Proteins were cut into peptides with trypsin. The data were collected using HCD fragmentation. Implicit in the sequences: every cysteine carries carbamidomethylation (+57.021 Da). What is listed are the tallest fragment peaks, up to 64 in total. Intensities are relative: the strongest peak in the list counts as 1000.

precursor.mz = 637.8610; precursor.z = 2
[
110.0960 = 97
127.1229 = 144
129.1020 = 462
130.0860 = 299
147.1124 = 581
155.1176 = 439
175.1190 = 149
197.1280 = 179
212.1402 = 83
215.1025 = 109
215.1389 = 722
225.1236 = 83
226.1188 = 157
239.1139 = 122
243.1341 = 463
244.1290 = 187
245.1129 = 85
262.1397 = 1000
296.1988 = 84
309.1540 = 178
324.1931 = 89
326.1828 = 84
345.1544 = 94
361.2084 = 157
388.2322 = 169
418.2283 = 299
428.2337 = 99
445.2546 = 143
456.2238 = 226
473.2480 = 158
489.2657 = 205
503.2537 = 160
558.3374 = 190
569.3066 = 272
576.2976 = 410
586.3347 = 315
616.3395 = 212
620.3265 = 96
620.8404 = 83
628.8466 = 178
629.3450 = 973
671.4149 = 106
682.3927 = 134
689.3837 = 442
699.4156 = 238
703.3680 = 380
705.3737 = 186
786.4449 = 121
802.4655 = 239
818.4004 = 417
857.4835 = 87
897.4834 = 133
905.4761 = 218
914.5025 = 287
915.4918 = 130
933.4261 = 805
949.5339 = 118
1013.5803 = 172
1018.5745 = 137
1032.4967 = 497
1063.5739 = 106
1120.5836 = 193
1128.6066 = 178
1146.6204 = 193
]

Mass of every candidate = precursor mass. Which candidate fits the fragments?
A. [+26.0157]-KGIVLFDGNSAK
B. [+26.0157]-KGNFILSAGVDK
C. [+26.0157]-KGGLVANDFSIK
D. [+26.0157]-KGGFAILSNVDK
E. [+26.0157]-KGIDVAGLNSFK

Answer: B ([+26.0157]-KGNFILSAGVDK).

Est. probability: 85%
Matched peaks: {"147.1124": "y1+", "262.1397": "y2+", "361.2084": "y3+", "418.2283": "y4+", "489.2657": "y5+", "576.2976": "y6+", "689.3837": "y7+", "802.4655": "y8+", "949.5339": "y9+", "1063.5739": "y10+", "1120.5836": "y11+", "155.1176": "b1+", "212.1402": "b2+", "326.1828": "b3+", "473.2480": "b4+", "586.3347": "b5+", "699.4156": "b6+", "786.4449": "b7+", "857.4835": "b8+", "914.5025": "b9+", "1013.5803": "b10+", "1128.6066": "b11+", "129.1020": "y1-H2O+", "130.0860": "y1-NH3+", "244.1290": "y2-H2O+", "245.1129": "y2-NH3+", "309.1540": "b3-NH3+", "456.2238": "b4-NH3+", "569.3066": "b5-NH3+", "682.3927": "b6-NH3+", "897.4834": "b9-NH3+", "127.1229": "a1+", "445.2546": "a4+", "558.3374": "a5+", "628.8466": "precursor-H2O++", "629.3450": "precursor-NH3++", "215.1025": "internal VD"}